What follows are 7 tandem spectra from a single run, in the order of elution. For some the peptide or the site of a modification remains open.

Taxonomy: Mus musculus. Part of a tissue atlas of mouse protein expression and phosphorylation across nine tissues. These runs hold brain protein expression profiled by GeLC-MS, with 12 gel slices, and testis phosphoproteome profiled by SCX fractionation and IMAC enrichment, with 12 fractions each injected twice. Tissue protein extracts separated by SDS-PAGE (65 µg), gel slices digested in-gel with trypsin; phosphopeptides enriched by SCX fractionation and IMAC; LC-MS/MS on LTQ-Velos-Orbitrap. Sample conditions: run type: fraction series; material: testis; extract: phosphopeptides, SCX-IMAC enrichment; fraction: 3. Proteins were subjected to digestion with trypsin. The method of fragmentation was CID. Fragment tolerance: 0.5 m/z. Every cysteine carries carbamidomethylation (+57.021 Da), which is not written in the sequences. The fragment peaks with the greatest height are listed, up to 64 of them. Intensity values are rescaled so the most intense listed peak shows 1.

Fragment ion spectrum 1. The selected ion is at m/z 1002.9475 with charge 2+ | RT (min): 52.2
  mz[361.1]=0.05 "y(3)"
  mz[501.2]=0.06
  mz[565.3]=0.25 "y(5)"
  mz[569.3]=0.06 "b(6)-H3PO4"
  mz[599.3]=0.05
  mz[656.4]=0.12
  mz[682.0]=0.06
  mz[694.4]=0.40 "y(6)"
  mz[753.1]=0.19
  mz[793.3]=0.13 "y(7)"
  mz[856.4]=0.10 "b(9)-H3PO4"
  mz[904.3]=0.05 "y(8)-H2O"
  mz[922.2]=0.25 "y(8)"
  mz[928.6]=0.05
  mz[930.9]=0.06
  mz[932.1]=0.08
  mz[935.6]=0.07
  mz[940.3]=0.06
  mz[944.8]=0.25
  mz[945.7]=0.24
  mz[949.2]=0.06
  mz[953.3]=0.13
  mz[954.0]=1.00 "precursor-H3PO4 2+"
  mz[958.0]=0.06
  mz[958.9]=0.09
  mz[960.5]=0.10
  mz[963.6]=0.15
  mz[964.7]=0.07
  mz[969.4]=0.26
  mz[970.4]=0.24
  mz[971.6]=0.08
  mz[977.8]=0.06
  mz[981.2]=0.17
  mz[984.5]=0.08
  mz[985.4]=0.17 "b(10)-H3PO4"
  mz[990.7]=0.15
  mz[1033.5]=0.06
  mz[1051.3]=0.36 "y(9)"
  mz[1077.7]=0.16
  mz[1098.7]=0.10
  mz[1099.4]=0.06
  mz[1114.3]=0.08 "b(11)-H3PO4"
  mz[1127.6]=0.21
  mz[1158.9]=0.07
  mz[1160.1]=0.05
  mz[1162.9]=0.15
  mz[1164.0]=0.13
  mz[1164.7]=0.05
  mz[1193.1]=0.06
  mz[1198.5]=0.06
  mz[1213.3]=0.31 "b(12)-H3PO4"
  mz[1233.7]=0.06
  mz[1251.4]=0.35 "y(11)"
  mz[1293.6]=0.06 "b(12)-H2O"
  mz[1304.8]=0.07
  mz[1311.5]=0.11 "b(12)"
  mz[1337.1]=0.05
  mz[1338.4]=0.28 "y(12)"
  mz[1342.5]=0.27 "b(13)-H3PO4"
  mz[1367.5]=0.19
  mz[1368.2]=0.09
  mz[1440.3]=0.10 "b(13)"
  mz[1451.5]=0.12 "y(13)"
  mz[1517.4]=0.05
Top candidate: AS(ph)LSDLSSLEEVEGM(ox)SVR - 65% / ASLS(ph)DLSSLEEVEGM(ox)SVR - 30%
Too few site-determining ions to place the modification firmly.

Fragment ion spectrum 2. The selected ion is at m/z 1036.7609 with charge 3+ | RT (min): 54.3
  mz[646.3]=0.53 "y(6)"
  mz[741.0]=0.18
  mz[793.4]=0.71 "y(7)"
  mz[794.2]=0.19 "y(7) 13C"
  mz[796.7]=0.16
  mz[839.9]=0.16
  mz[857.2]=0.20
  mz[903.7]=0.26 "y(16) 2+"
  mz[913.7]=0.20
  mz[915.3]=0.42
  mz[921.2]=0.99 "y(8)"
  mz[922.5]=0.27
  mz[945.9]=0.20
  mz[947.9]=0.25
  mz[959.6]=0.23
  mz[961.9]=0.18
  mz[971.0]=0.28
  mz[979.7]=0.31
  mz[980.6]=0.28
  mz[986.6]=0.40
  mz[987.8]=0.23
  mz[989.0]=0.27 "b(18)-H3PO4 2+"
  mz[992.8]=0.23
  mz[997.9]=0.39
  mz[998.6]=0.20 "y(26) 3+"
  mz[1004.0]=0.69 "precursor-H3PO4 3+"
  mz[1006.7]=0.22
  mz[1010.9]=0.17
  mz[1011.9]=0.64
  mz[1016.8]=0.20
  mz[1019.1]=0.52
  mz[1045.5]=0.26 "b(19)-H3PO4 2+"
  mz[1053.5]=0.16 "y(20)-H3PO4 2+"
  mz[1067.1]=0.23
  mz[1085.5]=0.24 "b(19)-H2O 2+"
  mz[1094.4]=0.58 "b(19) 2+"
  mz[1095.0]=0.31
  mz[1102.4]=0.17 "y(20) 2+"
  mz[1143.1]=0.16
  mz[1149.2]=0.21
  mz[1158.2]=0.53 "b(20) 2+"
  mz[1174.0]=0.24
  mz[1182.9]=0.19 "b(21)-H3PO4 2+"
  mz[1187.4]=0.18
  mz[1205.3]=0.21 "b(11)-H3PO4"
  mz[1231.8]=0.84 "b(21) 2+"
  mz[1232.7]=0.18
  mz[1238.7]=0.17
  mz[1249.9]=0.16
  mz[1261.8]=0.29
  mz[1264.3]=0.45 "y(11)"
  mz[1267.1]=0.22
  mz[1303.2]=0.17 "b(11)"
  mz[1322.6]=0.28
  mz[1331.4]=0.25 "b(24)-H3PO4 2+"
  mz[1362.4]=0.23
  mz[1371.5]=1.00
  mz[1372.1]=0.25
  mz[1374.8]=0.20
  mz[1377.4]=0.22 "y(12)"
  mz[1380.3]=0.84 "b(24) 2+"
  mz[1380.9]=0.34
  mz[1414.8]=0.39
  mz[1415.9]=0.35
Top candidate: DTYS(ph)DRSGSSS(ph)PDSEITELKFPSISQD - 20% / DT(ph)YSDRSGSSS(ph)PDSEITELKFPSISQD - 10% / DTYS(ph)DRSGS(ph)SSPDSEITELKFPSISQD - 5% / DTYSDRS(ph)GSSS(ph)PDSEITELKFPSISQD - 5%
Too few site-determining ions to place the modification firmly.

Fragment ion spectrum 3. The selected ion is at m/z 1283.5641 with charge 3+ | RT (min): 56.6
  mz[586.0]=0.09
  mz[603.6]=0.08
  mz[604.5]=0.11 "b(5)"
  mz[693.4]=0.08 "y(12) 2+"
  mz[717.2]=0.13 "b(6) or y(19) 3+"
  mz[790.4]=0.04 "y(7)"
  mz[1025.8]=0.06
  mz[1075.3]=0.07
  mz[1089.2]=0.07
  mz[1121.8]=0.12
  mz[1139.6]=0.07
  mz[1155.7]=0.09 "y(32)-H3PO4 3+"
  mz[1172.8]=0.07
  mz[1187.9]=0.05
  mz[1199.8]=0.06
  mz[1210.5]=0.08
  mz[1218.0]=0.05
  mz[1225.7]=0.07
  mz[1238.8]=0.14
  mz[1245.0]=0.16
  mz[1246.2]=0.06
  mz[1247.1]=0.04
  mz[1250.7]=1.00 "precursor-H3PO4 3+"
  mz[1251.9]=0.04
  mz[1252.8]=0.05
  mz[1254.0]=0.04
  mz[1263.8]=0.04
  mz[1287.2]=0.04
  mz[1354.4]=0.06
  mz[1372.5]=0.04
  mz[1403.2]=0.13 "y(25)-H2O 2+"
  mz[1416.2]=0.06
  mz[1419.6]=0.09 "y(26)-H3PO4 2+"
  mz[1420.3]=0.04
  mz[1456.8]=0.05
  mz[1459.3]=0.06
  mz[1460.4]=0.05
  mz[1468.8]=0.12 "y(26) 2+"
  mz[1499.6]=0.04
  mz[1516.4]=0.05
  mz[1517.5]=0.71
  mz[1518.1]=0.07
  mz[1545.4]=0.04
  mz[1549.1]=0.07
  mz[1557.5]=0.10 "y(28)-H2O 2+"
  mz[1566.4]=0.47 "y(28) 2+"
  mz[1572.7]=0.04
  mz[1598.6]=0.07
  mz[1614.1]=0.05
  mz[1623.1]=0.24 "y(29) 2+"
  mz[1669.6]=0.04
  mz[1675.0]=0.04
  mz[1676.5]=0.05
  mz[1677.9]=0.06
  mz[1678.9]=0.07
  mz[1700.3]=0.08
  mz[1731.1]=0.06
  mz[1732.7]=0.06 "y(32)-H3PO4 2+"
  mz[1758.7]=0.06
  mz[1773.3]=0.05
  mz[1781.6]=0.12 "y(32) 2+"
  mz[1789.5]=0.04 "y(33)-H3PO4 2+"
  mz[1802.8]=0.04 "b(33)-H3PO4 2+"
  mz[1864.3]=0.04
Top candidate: (ac)-MITSELPVLQDSTNETTAHS(ph)DAGS(ph)ELEETEVKGK - 25% / (ac)-MITSELPVLQDSTNET(ph)TAHSDAGS(ph)ELEETEVKGK - 25% / (ac)-MITSELPVLQDSTNETT(ph)AHSDAGS(ph)ELEETEVKGK - 20%
Too few site-determining ions to place the modification firmly.

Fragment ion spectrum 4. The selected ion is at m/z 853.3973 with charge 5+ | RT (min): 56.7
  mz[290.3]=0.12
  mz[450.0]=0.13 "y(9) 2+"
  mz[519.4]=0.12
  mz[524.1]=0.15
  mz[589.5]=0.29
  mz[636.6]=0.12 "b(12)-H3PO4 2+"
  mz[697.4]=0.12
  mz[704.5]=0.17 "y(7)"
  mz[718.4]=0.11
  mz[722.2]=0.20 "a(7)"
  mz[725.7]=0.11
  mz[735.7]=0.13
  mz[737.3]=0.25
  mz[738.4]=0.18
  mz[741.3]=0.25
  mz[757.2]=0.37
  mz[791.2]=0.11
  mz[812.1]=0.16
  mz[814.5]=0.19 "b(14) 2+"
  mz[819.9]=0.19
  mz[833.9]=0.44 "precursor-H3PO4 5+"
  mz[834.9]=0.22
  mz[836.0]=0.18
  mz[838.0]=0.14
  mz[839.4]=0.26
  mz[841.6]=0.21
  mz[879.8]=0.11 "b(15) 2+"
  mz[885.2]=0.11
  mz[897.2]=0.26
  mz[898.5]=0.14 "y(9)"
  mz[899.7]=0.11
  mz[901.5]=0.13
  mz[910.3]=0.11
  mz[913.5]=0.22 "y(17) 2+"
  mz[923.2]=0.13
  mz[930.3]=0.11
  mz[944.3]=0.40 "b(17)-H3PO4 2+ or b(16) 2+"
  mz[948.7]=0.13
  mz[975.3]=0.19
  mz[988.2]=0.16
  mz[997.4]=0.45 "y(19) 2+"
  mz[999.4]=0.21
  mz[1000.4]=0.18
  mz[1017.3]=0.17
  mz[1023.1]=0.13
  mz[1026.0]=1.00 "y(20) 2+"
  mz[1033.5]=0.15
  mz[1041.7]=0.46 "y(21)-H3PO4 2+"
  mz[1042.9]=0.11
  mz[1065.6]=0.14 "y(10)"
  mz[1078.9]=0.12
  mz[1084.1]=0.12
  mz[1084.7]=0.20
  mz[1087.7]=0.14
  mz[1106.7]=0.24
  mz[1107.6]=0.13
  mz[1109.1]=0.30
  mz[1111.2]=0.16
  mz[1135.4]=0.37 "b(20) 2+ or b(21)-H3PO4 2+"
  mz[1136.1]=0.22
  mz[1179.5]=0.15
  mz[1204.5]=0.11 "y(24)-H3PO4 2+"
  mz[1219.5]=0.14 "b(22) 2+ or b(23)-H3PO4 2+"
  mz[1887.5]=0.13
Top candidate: EASS(ph)PPTHIQLQEEMEPVEGPAPPVLIQLS(ph)PPNTDAGAR - 65% / EAS(ph)SPPTHIQLQEEMEPVEGPAPPVLIQLS(ph)PPNTDAGAR - 15% / EASSPPT(ph)HIQLQEEMEPVEGPAPPVLIQLS(ph)PPNTDAGAR - 5%
Too few site-determining ions to place the modification firmly.

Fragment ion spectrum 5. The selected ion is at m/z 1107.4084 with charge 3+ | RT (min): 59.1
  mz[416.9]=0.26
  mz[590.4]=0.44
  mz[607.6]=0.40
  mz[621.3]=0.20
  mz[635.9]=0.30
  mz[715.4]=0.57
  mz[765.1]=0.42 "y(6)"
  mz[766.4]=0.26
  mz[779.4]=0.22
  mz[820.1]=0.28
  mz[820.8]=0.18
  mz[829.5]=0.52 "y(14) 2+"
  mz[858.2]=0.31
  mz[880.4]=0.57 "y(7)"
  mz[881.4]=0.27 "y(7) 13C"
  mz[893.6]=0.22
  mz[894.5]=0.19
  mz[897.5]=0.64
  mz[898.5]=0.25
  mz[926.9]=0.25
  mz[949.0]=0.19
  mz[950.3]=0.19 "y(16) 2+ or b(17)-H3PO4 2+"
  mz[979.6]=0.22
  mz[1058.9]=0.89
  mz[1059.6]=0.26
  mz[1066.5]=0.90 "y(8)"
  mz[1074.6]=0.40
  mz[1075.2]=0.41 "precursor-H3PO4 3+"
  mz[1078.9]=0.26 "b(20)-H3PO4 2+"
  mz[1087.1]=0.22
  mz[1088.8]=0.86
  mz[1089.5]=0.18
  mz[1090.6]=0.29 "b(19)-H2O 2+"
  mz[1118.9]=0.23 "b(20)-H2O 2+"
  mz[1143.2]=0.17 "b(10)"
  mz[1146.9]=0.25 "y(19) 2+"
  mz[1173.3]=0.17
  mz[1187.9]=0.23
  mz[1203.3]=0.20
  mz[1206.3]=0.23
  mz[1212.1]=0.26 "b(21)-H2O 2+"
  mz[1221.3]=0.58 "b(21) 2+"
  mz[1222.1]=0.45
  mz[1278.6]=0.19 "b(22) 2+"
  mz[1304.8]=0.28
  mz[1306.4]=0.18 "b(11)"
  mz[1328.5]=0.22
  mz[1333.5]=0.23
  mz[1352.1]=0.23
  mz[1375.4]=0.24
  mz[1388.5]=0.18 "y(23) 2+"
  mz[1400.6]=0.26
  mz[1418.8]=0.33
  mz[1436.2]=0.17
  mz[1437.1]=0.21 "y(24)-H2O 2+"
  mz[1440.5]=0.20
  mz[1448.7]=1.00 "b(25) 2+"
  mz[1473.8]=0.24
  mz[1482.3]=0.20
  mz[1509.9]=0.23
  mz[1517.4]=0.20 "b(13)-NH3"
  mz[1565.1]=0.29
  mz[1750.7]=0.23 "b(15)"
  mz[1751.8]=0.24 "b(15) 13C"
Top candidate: WEGGDS(ph)NSDDYDLESDMSNGWDPNEMFK - 50% / WEGGDSNS(ph)DDYDLESDMSNGWDPNEMFK - 35%
Too few site-determining ions to place the modification firmly.

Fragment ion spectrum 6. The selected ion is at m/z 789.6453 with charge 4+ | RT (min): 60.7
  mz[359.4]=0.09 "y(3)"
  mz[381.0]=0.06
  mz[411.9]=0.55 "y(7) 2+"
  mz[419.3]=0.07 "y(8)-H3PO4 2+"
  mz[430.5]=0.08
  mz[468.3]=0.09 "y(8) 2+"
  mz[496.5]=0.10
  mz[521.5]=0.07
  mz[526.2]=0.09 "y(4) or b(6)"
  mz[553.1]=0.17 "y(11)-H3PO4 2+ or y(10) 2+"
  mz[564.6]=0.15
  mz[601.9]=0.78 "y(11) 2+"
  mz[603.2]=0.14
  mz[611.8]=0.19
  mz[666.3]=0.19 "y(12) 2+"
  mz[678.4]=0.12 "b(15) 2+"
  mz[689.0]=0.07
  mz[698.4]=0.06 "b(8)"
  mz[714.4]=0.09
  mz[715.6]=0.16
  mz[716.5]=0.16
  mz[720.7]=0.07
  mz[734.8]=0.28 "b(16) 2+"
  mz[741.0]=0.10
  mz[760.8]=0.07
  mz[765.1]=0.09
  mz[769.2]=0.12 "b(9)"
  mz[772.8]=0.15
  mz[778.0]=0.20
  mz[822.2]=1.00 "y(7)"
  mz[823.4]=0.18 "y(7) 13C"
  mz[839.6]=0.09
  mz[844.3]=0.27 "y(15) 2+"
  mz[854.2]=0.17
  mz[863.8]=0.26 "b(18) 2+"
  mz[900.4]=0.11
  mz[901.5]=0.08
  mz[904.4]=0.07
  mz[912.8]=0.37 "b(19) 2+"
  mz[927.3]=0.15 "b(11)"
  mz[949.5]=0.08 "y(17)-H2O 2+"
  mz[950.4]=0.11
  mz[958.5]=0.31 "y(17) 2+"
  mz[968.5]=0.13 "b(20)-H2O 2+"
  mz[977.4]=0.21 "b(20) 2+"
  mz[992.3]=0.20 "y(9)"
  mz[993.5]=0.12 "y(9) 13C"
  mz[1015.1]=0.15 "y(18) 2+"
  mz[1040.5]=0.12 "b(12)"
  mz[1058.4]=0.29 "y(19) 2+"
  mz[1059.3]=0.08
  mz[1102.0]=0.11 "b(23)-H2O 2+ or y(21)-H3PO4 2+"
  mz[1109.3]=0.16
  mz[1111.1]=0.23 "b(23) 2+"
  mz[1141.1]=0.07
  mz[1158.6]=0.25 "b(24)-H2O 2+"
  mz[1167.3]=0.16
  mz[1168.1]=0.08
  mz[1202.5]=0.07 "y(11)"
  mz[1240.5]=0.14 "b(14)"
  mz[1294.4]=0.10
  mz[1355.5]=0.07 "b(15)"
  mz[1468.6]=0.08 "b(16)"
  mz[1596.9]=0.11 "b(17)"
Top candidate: GPGQVSTAASALSLDLQEVEPLGLPQAS(ph)PSR - 95% / GPGQVSTAASALSLDLQEVEPLGLPQASPS(ph)R - 5%
Too few site-determining ions to place the modification firmly.
Molecular formula: C132H220N37O50P
Explained intensity: 70%
Bonds covered: 16 of 30

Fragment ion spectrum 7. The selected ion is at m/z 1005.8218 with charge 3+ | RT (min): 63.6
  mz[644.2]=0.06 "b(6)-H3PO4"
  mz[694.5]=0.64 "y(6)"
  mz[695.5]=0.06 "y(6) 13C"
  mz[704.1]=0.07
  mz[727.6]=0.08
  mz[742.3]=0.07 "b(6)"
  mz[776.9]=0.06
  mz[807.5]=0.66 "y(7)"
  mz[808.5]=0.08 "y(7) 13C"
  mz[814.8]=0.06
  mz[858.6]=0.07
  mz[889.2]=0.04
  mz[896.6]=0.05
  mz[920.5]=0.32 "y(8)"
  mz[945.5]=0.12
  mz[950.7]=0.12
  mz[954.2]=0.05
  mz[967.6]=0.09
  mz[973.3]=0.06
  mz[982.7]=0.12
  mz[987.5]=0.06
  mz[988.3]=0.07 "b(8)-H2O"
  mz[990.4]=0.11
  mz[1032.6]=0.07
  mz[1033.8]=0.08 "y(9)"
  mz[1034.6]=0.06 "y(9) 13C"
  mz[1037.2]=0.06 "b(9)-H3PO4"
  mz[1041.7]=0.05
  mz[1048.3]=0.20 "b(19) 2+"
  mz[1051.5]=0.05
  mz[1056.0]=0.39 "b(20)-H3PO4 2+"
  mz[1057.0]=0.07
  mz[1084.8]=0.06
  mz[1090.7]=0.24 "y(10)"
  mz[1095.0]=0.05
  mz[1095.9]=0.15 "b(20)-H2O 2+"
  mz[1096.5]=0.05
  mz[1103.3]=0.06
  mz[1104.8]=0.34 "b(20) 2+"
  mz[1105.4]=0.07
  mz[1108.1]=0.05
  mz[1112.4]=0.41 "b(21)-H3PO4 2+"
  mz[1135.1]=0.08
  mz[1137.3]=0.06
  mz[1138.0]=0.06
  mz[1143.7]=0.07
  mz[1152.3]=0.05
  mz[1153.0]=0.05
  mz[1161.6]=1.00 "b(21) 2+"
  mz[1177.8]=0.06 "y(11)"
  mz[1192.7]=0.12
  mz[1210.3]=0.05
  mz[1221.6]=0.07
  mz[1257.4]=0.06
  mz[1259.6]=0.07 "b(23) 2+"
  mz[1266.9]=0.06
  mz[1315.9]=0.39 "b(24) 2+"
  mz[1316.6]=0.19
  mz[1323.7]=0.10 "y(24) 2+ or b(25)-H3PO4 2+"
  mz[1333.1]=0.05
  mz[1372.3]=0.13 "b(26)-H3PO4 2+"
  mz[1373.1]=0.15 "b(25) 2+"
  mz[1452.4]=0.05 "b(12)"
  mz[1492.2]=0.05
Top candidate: SDS(ph)RSES(ph)PEPGYVVTSSGLLLPVLLPR - 35% / SDSRS(ph)ES(ph)PEPGYVVTSSGLLLPVLLPR - 30% / S(ph)DSRSES(ph)PEPGYVVTSSGLLLPVLLPR - 20%
Too few site-determining ions to place the modification firmly.